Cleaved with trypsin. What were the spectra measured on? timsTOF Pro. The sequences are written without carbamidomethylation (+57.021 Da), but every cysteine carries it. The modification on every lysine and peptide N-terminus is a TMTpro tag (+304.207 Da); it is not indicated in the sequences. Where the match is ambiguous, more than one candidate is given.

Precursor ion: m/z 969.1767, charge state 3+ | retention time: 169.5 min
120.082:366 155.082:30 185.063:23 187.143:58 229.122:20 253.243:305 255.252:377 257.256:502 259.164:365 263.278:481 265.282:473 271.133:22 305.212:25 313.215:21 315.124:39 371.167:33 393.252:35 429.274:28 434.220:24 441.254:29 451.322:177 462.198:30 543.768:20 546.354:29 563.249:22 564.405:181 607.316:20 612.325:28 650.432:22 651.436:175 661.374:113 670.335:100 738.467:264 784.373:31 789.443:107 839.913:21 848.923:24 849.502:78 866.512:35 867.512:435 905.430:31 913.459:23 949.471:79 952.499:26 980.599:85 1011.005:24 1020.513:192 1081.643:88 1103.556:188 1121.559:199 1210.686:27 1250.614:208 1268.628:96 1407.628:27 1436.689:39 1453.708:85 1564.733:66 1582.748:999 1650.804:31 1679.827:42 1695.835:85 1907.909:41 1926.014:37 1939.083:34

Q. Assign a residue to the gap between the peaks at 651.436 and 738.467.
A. The spacing of 87.031 matches serine (S), whose residue mass is 87.032.

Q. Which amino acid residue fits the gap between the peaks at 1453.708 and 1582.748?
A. The gap is 129.040, which matches glutamate (E), residue mass 129.043.

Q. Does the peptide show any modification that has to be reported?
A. No, none.

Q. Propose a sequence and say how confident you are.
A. QLDQCATFANEIETIESSLK
Confidence: 0.99

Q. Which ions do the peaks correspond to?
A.
ion	m/z
imm(F)	120.082
tag ion	305.212
y1	451.322
int FANE	462.198
b2	546.354
y2	564.405
y3	651.436
y4	738.467
b4	789.443
y5-H2O	849.502
y5	867.512
b5	949.471
y6	980.599
b6	1020.513
y7	1081.643
b7-H2O	1103.556
b7	1121.559
y8	1210.686
b8-H2O	1250.614
b8	1268.628
b10-NH3	1436.689
b10	1453.708
b11-H2O	1564.733
b11	1582.748
b12	1695.835
b14-H2O	1907.909